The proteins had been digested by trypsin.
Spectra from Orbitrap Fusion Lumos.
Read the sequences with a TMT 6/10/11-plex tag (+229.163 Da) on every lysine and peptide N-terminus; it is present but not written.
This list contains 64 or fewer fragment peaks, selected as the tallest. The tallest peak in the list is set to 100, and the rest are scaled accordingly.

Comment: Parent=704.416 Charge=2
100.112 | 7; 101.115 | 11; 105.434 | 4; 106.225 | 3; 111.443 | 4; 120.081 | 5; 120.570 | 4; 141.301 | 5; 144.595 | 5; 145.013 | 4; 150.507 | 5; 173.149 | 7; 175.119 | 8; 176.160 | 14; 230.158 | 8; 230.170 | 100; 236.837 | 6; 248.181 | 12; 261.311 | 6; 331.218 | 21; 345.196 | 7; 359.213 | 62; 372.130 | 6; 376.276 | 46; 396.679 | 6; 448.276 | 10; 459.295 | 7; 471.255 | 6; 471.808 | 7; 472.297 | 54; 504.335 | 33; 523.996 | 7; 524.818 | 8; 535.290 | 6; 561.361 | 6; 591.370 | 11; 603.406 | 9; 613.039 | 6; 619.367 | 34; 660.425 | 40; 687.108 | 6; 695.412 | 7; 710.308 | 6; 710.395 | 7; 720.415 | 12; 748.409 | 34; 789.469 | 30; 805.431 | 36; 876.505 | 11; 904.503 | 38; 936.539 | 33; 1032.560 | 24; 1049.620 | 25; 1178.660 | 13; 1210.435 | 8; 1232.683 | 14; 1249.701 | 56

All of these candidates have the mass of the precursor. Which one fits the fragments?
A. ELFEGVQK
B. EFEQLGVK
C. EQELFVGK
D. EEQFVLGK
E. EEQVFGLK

A - ELFEGVQK.

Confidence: 99%
Assignments: {"y1+ +K": 376.28, "y2+ +Q": 504.34, "y3+ +V": 603.41, "y4+ +G": 660.43, "y5+ +E": 789.47, "y6+ +F": 936.54, "y7+ +L": 1049.62, "b1+ +E": 359.21, "b2+ +L": 472.30, "b3+ +F": 619.37, "b4+ +E": 748.41, "b5+ +G": 805.43, "b6+ +V": 904.50, "b7+ +Q": 1032.56, "a1+": 331.22, "a3+": 591.37, "a4+": 720.42, "a6+": 876.51, "precursor-H2O++": 695.41, "imm F": 120.08, "whole tag": 230.17}